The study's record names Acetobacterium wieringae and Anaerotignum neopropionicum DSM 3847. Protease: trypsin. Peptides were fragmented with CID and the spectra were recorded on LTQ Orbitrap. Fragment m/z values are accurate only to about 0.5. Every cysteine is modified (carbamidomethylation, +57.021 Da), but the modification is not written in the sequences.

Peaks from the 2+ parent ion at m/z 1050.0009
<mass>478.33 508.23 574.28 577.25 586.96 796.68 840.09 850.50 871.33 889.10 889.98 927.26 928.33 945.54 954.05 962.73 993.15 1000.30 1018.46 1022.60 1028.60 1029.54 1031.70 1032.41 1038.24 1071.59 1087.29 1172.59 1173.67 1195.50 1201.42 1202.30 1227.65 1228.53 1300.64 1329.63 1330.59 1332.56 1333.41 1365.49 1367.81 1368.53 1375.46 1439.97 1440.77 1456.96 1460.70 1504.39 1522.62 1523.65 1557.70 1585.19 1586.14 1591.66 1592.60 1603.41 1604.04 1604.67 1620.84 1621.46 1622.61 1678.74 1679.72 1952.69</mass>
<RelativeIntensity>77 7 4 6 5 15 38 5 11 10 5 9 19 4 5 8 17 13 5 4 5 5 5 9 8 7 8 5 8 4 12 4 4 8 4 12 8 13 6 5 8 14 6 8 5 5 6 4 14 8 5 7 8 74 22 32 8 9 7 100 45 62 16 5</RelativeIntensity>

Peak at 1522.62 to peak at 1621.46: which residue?
The observed gap, 98.84, agrees with the residue mass of valine (V), 99.07.

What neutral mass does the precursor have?
Neutral mass = 2 × (m/z − 1.00728) = 2097.987 Da.

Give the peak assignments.
478.33 (y4), 871.33 (y7 +FFV), 1000.30 (y8 +E), 1071.59 (y9 +A), 1365.49 (y11 +M[Oxidation]F), 1591.66 (y13 +PE), 796.68 (y13(2+)), 1678.74 (y14 +S), 840.09 (y14(2+)), 508.23 (b5), 1028.60 (b9), 1228.53 (b11 +AE), 1375.46 (b12 +F), 1522.62 (b13 +F), 1621.46 (b14 +V), 1952.69 (b17 +PAY), 1201.42 (y10-NH3), 954.05 (y16-H2O(2+)), 1504.39 (b13-H2O), 1202.30 (y10-NH3 isotope), 1523.65 (b13 isotope), 1592.60 (y13 isotope), 1622.61 (b14 isotope), 1679.72 (y14 isotope)

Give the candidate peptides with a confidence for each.
SSFVSPEM[Oxidation]FAEFFVPAYK
Estimated confidence: very strong

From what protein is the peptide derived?
Uroporphyrinogen decarboxylase (FXB42_06255, A0A5D0WQN5, Acetobacterium wieringae), residues 182 to 199.

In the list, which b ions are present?
b5, b9, b11, b12, b13, b14 and b17.

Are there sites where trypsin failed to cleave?
Missed sites: 0.